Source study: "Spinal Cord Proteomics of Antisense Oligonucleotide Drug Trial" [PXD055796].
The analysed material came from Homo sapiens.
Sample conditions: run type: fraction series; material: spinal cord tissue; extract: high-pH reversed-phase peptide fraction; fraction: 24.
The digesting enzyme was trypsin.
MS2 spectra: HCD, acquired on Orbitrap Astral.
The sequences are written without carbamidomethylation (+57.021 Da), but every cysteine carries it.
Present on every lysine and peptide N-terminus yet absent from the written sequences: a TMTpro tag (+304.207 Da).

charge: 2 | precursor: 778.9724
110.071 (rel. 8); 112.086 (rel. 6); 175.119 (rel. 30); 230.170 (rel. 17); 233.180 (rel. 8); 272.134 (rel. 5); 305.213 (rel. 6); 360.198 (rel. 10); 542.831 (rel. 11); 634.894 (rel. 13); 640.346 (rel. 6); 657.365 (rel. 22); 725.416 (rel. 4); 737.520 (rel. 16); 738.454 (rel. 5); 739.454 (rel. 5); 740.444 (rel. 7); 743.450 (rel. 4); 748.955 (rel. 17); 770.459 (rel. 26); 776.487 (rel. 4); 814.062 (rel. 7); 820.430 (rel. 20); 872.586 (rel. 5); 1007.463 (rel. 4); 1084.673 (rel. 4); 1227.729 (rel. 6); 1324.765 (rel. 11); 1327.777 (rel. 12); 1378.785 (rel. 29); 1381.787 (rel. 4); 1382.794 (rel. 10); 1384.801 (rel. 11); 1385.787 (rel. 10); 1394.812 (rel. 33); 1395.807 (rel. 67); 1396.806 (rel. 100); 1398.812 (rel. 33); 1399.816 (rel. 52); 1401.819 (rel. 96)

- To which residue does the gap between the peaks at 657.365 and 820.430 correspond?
  The gap amounts to 163.065; the matching residue is tyrosine (Y) at residue mass 163.063.

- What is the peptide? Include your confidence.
  KYPSLANR (near certain, 99%)

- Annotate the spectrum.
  [(112.086, "imm. R-NH3"), (175.119, "y1"), (272.134, "y2-NH3"), (305.213, "whole tag"), (360.198, "y3"), (542.831, "b4²⁺"), (634.894, "b6²⁺"), (640.346, "y6-NH3"), (657.365, "y6"), (737.520, "b1"), (770.459, "prec-NH3²⁺"), (820.430, "y7"), (872.586, "a2"), (1084.673, "b4")]